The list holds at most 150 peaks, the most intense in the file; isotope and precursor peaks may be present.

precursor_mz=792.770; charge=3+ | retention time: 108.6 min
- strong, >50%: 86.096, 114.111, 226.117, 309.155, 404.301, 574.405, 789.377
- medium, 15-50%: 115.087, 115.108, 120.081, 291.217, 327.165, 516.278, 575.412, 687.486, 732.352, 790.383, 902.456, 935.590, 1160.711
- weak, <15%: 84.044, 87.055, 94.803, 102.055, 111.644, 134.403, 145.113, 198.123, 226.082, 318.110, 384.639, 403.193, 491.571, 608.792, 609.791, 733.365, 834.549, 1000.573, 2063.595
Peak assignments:
291.217 → y1 +K[iTRAQ4plex]
404.301 → y2 +L
574.405 → y4 +GL
687.486 → y5 +I
834.549 → y6 +F
935.590 → y7 +T
1160.711 → y9 +PQ
403.193 → b2 +[iTRAQ4plex]-EE
516.278 → b3 +I
732.352 → b5 +TD
789.377 → b6 +G
902.456 → b7 +L
198.123 → int. PQ-CO
226.117 → int. PQ
309.155 → int. PQT-H2O
327.165 → int. PQT
84.044 → immonium E-H2O
86.096 → immonium L/I
87.055 → immonium N
102.055 → immonium E
120.081 → immonium F
114.111 → reporter
115.108 → reporter
575.412 → y4 M+1
790.383 → b6 M+1
Putative peptide: [iTRAQ4plex]-EEITDGLENAPQTFIGLLK[iTRAQ4plex] [high, 99%]
PTMs: an iTRAQ 4-plex tag on the N-terminus and an iTRAQ 4-plex tag on K19
Chemical formula: C101[13C]6H174N24[15N]2O34
Monoisotopic mass: 2375.2828 Da
Explained intensity: 85%
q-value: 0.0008
Measured neutral mass: 2375.288 Da

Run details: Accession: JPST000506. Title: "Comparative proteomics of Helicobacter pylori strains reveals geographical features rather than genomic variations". Conditions of this sample: organism: Helicobacter pylori. The proteins were cleaved with trypsin.